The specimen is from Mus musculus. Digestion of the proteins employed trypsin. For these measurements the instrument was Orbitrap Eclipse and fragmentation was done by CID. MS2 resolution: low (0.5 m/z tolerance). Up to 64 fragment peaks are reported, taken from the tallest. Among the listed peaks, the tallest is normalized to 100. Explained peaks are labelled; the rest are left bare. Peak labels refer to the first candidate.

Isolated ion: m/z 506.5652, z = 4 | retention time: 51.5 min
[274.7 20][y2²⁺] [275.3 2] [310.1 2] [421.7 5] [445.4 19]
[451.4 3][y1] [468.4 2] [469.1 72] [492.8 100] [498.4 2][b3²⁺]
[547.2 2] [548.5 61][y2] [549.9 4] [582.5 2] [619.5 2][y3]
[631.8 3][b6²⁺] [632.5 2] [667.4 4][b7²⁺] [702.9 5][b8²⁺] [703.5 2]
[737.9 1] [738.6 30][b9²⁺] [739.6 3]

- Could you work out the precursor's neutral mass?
  Neutral mass = 4 × (m/z − 1.00728) = 2022.232 Da.

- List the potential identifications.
  (tmtpro)-EEK(tmtpro)PAVAAAPK(tmtpro), 0.99

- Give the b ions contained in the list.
  b3, b6, b7, b8 and b9.